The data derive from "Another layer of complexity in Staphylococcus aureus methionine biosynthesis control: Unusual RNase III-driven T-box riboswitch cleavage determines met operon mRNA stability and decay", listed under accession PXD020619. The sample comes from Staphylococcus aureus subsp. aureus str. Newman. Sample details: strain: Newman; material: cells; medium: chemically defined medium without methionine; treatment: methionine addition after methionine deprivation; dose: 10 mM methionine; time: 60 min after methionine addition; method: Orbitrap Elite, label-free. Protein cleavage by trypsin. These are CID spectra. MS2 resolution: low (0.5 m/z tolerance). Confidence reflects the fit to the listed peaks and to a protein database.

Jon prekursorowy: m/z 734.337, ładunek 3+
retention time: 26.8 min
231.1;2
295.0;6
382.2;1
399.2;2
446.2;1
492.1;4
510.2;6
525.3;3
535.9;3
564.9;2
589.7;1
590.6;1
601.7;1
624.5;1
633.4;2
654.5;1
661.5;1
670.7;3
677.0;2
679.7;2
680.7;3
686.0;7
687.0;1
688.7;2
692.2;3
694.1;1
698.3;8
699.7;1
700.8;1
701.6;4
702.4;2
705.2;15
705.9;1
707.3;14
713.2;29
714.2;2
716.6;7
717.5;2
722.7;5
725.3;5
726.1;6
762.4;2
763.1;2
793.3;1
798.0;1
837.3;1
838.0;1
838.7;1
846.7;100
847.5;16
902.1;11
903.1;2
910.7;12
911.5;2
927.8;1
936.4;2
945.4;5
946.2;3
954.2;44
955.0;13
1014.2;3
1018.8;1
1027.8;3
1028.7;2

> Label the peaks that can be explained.
b2 at 295.0; b4-H2O at 492.1; b4 at 510.2; y8^2+ at 525.3; y11^2+ at 705.2; y14^2+ at 846.7; y15^2+ at 910.7; y16^2+ at 954.2; b17^2+ at 1014.2; y17^2+ at 1027.8

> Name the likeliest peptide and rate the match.
M[Oxidation]M[Oxidation]SQPADTEEGRIEQYKR - 99%